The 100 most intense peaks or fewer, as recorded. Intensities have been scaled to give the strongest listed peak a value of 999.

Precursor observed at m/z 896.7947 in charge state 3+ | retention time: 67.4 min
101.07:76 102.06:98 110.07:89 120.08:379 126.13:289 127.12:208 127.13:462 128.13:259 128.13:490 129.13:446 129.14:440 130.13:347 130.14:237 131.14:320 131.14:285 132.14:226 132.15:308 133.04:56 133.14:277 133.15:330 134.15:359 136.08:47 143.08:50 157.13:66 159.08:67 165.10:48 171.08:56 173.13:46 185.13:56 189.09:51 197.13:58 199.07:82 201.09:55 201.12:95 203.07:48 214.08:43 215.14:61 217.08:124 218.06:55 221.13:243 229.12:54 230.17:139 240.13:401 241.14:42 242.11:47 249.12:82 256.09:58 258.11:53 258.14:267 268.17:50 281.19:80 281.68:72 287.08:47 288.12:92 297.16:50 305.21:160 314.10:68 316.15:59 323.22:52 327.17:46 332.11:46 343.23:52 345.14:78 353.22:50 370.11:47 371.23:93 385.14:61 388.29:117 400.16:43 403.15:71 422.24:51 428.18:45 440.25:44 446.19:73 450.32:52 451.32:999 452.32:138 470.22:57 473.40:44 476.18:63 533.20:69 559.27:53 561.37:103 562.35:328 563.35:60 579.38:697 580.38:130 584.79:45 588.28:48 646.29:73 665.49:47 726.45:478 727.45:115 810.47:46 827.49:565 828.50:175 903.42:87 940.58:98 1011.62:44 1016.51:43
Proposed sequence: GSLLGC[+57.0215]SIDITSAADSEAITFQK[+304.2071] (prob. 99%)
Mods: carbamidomethylation on C6 and a TMTpro tag on K23
Formula: C109[13C]7H191N27[15N]2O41S
Theoretical neutral mass: 2687.3649 Da
Intensity explained: 88%
Bond coverage: 11 of 22
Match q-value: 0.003
Taxon: Homo sapiens
Neutral mass: 2687.362 Da
Interpreted peaks:
  101.07 imm Q
  102.06 imm E
  120.08 imm F
  126.13 reporter ion
  127.12 reporter ion
  127.13 reporter ion
  128.13 reporter ion
  128.13 reporter ion
  129.13 reporter ion
  129.14 reporter ion
  130.13 reporter ion
  130.14 reporter ion
  131.14 reporter ion
  131.14 reporter ion
  132.14 reporter ion
  132.15 reporter ion
  133.04 imm C(cam)
  133.14 reporter ion
  133.15 reporter ion
  134.15 reporter ion
  143.08 internal AA
  157.13 internal AI-CO
  159.08 internal SA
  171.08 internal TS-H2O
  173.13 internal SL-CO
  185.13 internal AI
  189.09 internal TS
  197.13 internal IT-H2O
  199.07 internal SE-H2O
  201.09 internal EA
  201.12 internal SL
  203.07 internal DS
  215.14 internal IT
  217.08 internal SE
  218.06 internal GC[+57.0215]
  221.13 internal TF-CO
  229.12 internal ID
  240.13 b3-H2O
  241.14 b3-H2O+i
  249.12 internal TF
  258.11 internal AAD
  258.14 b3
  281.68 y2-NH3^2
  288.12 internal SEA
  305.21 intact tag
  314.10 internal DSE-H2O
  316.15 internal SID
  332.11 internal DSE
  343.23 a4
  345.14 internal SAAD
  353.22 b4-H2O
  371.23 b4
  403.15 internal ADSE
  451.32 y1
  452.32 y1+i
  476.18 internal C[+57.0215]SID
  561.37 y2-H2O
  562.35 y2-NH3
  563.35 y2-NH3+i
  579.38 y2
  580.38 y2+i
  588.28 b6
  726.45 y3
  727.45 y3+i
  810.47 y4-NH3
  827.49 y4
  828.50 y4+i
  903.42 b9
  940.58 y5
  1011.62 y6
  1016.51 b10

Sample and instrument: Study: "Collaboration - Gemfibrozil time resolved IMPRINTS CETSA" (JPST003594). The origin of the sample is Homo sapiens. Time-resolved IMPRINTS-CETSA (thermal shift proteomics) study of PC3 prostate cancer cells treated with 1 mM gemfibrozil, to find proteins whose thermal stability changes over time after treatment. DMSO control and four treatment times (30 min, 2 h, 6 h, 12 h) in three biological replicates were TMT16-multiplexed per heating temperature and fractionated before LC-MS. The enzyme used for digestion was trypsin. Fragmentation by HCD; spectra measured on Q Exactive.